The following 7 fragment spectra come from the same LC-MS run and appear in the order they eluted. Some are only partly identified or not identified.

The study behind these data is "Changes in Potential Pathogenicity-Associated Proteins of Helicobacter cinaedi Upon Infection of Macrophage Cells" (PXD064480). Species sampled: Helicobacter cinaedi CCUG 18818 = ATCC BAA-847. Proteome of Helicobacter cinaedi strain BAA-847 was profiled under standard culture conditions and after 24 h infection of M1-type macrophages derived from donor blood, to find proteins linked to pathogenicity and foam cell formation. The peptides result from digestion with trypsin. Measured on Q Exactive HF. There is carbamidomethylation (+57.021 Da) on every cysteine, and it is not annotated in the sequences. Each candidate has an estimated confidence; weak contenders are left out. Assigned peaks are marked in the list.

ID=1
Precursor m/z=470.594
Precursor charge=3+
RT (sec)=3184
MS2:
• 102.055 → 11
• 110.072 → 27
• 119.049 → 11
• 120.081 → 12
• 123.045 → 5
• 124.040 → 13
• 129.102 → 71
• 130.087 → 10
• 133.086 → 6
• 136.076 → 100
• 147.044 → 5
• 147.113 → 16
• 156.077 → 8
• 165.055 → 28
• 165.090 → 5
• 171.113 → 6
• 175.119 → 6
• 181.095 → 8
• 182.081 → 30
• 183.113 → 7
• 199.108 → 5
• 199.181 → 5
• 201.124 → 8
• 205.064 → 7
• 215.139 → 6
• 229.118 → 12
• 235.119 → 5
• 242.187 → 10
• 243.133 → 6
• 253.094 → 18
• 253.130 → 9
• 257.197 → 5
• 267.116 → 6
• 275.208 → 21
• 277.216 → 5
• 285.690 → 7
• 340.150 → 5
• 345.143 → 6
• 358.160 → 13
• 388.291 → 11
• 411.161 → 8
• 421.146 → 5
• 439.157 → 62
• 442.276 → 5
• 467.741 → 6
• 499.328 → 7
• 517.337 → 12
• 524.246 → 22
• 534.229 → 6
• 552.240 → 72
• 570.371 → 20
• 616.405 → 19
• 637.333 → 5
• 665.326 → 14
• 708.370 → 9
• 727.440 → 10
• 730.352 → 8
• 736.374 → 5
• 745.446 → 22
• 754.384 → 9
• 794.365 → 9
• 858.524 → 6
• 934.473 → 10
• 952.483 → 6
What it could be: unassigned
Precursor neutral mass: 1408.760 Da

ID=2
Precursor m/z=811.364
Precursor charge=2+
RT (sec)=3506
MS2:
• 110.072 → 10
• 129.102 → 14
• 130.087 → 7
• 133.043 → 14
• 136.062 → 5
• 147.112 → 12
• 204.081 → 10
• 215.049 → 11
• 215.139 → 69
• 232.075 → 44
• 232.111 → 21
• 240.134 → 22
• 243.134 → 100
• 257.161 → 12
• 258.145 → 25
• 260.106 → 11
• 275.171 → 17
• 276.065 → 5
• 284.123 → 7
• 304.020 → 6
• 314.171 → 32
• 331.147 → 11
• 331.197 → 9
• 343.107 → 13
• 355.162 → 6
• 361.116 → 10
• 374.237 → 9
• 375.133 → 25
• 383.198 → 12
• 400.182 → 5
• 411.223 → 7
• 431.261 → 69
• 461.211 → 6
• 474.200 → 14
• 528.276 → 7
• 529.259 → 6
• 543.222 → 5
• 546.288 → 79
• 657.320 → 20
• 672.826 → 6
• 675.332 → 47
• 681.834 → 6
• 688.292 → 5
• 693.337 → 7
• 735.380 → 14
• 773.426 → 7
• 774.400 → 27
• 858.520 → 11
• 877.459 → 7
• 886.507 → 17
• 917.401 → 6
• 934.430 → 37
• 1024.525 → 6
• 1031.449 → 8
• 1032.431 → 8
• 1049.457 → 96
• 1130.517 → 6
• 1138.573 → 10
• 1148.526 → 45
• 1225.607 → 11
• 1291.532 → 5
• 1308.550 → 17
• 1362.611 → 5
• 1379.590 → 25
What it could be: unknown
Precursor neutral mass: 1620.713 Da

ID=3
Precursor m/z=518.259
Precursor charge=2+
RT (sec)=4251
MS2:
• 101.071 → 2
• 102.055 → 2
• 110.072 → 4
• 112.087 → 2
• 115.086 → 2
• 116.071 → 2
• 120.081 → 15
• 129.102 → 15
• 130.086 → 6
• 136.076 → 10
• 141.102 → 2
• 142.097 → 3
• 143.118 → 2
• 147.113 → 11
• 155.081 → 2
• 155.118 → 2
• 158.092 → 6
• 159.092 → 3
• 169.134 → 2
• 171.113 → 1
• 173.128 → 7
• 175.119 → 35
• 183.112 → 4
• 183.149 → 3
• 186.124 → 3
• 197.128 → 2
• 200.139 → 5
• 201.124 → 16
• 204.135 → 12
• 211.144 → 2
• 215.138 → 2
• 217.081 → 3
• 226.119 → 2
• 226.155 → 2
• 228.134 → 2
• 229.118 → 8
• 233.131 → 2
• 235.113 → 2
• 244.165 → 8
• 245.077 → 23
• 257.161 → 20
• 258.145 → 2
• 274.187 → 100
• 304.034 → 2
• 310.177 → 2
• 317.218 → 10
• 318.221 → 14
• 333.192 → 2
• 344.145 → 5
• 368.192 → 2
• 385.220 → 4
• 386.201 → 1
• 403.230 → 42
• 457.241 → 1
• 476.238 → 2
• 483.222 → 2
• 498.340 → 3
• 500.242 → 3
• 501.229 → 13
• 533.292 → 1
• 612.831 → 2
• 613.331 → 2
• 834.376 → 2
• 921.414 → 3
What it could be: none found
Precursor neutral mass: 1034.503 Da

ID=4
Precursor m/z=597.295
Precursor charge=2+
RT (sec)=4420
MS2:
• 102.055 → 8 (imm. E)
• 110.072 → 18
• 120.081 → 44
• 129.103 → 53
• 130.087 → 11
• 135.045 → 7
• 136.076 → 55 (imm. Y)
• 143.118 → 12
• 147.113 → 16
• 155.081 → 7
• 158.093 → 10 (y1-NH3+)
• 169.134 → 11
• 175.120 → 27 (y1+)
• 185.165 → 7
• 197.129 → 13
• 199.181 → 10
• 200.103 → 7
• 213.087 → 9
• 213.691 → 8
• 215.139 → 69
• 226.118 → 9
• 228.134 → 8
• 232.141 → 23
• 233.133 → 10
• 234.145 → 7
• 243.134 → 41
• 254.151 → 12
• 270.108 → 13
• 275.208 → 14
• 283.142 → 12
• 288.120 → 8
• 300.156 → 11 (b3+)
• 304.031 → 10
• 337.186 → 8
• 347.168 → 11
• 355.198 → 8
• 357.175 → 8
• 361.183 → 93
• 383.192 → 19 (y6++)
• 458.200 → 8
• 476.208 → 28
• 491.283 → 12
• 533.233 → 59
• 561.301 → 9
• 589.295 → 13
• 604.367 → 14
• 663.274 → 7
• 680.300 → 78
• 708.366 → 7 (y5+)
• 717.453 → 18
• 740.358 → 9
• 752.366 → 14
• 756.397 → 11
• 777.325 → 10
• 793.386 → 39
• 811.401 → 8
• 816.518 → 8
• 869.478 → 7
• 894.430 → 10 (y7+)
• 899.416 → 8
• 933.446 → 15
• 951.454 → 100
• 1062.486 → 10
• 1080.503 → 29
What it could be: {"TPTEGQEYIR": "55%"}
Precursor neutral mass: 1192.575 Da

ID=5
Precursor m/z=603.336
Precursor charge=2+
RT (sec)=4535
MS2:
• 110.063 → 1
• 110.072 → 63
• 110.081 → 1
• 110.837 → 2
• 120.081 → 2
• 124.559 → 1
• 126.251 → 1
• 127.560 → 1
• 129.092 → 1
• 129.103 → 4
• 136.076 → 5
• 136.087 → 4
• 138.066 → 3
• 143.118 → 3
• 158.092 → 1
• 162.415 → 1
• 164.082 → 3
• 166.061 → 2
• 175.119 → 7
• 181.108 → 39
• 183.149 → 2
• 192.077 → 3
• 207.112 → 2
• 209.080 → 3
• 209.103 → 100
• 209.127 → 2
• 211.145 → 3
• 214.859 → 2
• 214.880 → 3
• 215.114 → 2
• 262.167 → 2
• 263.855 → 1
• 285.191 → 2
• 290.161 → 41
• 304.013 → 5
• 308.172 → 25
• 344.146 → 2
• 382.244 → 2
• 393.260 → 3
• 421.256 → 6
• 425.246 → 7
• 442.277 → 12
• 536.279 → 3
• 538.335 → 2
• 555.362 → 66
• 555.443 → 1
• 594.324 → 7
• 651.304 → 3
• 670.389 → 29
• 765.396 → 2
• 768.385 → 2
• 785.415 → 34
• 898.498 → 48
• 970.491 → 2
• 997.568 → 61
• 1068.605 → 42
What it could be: no confident match
Precursor neutral mass: 1204.657 Da

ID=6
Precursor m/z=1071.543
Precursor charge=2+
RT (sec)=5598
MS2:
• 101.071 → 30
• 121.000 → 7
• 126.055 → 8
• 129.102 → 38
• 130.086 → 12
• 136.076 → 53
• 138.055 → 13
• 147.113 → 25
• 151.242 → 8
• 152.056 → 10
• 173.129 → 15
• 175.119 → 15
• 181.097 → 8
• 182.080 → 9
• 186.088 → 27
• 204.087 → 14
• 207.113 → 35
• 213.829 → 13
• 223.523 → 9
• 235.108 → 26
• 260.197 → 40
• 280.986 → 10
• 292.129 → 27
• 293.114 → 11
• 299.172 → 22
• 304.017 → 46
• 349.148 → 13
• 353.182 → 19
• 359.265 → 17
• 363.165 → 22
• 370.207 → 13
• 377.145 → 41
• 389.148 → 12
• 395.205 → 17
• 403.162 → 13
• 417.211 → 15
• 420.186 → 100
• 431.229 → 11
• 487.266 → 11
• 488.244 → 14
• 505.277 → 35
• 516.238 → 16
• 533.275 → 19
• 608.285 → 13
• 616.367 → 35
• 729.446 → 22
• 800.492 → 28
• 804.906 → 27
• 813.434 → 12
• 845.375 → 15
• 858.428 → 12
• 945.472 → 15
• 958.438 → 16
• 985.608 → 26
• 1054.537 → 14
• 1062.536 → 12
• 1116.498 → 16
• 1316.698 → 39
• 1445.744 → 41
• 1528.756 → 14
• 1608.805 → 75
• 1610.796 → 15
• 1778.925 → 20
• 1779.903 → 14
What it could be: unknown
Precursor neutral mass: 2141.071 Da

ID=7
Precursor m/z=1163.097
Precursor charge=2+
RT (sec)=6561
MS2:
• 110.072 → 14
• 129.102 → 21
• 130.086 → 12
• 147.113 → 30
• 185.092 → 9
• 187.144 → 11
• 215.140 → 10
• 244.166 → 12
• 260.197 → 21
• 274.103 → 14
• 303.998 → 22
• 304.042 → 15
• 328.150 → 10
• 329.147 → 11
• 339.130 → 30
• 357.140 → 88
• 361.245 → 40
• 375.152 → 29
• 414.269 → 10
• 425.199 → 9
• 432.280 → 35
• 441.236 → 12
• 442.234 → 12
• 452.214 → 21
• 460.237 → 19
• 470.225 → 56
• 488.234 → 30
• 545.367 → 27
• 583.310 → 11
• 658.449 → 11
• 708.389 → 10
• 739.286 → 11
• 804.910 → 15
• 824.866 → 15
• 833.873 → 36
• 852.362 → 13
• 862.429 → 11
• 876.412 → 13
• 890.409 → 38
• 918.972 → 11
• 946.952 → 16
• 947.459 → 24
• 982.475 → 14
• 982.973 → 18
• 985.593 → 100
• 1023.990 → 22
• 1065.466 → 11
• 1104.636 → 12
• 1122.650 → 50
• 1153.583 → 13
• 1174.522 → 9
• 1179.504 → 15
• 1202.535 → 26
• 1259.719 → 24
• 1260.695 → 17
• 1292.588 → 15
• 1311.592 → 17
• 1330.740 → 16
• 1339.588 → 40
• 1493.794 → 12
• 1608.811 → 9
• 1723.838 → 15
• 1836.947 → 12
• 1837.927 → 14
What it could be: no reliable match
Precursor neutral mass: 2324.179 Da